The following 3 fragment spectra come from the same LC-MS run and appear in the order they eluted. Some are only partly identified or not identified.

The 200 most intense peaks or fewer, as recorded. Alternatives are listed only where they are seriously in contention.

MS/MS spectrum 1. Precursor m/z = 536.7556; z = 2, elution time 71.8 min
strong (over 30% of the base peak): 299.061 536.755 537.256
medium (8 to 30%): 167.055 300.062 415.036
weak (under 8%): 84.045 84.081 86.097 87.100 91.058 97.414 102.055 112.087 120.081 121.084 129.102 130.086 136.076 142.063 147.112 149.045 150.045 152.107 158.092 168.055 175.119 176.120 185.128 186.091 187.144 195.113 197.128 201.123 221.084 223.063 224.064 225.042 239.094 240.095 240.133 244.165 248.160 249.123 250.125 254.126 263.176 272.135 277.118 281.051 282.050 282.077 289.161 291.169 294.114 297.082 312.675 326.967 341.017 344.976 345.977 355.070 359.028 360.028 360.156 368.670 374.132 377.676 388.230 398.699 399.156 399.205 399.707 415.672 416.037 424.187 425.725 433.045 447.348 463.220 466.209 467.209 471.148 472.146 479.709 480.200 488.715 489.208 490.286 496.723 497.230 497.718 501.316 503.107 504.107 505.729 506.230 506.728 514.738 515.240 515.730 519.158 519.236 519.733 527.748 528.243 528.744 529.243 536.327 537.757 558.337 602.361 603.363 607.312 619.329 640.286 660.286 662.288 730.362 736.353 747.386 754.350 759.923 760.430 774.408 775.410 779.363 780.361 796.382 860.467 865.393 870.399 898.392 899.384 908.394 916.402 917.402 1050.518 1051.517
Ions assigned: y1 +R at 175.12, y2 +N at 289.16, y3 +V at 388.23, y4 +L at 501.32, y5 +T at 602.36, y7^2+ +GD(na) at 398.70, y8^2+ +E at 463.22, b2 +FE at 277.12, b4 +GD(na) at 471.15, b8 at 898.39, y1-NH3 at 158.09, y2-NH3 at 272.14, y7-NH3 at 779.36, a2 at 249.12, a8 at 870.40, precursor-H2O^2+ at 527.75, precursor-NH3^2+ at 528.24, precursor^2+ at 536.76, imm(E-H2O) at 84.05, imm(L/I) at 86.10, imm(E) at 102.06, imm(R-NH3) at 112.09, imm(F) at 120.08, imm(L/I) M+1 at 87.10, imm(F) M+1 at 121.08, y1 M+1 at 176.12, a2 M+1 at 250.13, y7^2+ M+1 at 399.21, y7^2+ M+2 at 399.71, precursor-NH3^2+ M+1 at 528.74, precursor-NH3^2+ M+2 at 529.24, precursor^2+ M+1 at 537.26, precursor^2+ M+2 at 537.76, y5 M+1 at 603.36, y7-NH3 M+1 at 780.36
Suggested sequence: FEGDTLVNR plus a sodium ion in place of a proton (+21.982 Da), site not determined [probable, 90%]

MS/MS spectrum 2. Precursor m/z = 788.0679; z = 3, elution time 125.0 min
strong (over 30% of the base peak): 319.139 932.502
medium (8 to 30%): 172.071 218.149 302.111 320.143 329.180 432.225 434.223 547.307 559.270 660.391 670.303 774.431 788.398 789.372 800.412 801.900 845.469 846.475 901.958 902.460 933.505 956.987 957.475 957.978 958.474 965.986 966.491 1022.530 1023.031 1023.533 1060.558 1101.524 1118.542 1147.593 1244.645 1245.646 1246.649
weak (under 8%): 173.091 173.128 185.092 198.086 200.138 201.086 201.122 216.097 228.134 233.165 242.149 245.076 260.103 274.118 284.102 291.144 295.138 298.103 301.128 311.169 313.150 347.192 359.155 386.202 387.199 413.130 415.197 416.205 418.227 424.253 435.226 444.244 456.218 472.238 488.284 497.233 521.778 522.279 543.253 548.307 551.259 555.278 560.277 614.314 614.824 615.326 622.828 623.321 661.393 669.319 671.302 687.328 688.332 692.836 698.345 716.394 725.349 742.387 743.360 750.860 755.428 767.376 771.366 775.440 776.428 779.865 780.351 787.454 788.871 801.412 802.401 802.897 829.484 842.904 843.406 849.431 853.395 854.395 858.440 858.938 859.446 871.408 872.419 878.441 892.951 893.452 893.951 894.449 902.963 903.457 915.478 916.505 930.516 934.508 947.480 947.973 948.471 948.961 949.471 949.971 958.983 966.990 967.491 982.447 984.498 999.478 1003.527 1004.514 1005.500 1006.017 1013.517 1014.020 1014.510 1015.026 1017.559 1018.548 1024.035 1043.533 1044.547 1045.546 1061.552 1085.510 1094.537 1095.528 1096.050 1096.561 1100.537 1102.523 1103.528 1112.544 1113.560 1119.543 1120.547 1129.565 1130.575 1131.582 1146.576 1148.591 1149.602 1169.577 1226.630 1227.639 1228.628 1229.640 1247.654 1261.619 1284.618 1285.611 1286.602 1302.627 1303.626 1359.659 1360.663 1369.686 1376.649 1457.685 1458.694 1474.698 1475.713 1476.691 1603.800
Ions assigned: nothing assigned
Suggested sequence: not identified

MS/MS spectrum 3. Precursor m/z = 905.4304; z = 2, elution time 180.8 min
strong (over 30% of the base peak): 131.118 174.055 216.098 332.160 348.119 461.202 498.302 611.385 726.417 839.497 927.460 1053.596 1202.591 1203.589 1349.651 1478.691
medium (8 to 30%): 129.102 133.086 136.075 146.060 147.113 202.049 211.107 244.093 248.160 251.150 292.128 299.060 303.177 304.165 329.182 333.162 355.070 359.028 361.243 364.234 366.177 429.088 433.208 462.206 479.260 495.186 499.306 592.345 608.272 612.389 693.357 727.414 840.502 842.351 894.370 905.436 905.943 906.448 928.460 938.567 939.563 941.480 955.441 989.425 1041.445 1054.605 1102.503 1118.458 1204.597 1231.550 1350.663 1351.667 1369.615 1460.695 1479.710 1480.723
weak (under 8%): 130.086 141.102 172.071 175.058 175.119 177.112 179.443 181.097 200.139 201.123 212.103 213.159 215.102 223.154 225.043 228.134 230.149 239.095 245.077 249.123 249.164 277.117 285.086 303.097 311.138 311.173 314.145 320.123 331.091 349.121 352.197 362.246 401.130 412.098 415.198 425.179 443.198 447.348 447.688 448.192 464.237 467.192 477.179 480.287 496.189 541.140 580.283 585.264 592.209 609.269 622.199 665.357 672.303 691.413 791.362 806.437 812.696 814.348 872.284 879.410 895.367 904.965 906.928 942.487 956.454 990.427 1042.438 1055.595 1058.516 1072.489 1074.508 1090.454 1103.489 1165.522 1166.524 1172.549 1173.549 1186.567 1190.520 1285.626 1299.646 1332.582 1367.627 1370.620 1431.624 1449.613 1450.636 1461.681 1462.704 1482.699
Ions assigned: y1 +K at 147.11, y2 +T at 248.16, y3 +I at 361.24, y4 +H at 498.30, y5 +I at 611.39, y6 +D at 726.42, y7 +L at 839.50, y8 +V at 938.57, y9 +D at 1053.60, y10 +C[+45.9877] at 1202.59, y11 +F at 1349.65, y12 +E at 1478.69, b2 +LW[+31.9898] at 332.16, b3 +E at 461.20, b4 +F at 608.27, b6 +C[+45.9877]D at 872.28, b11 at 1449.61, y1-H2O at 129.10, y1-NH3 at 130.09, y2-H2O at 230.15, y4-H2O at 480.29, y12-H2O at 1460.70, b2-H2O at 314.15, a2 at 304.17, a3 at 433.21, precursor^2+ at 905.44, internal VL at 213.16, internal DV at 215.10, internal IH-CO at 223.15, internal EF-CO at 249.12, internal IH at 251.15, internal EF at 277.12, internal W[+31.9898]E-CO at 320.12, internal W[+31.9898]E at 348.12, internal HIT at 352.20, internal IHI at 364.23, internal DIH at 366.18, internal FC[+45.9877]D at 412.10, internal C[+45.9877]DVL at 477.18, internal LDIH at 479.26, internal W[+31.9898]EF at 495.19, internal EFC[+45.9877]D at 541.14, y2 M+1 at 249.16, b2 M+1 at 333.16, internal W[+31.9898]E M+1 at 349.12, y3 M+1 at 362.25, b3 M+1 at 462.21, internal W[+31.9898]EF M+1 at 496.19, y4 M+1 at 499.31, y5 M+1 at 612.39, y6 M+1 at 727.41, y7 M+1 at 840.50, precursor^2+ M+1 at 905.94, y8 M+1 at 939.56, y9 M+1 at 1054.61, y10 M+1 at 1203.59, y10 M+2 at 1204.60, y11 M+1 at 1350.66, y11 M+2 at 1351.67
Suggested sequence: LW[+31.9898]EFC[+45.9877]DVLDIHITK [uncertain, 40%]

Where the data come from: The sample was prepared from Arabidopsis thaliana. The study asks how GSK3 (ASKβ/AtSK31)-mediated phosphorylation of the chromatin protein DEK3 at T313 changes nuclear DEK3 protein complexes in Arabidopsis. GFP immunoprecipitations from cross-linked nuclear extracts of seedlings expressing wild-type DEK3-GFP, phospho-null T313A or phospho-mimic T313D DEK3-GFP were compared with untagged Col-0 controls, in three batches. Recorded for this sample: material: seedling nuclei; time: 10 days old; genotype: DEK3 T313A-GFP (phospho-null); treatment: GFP immunoprecipitation; extract: anti-GFP pull-down of cross-linked nuclear extract. The protease here was trypsin. How were the spectra acquired? On Q Exactive, using HCD.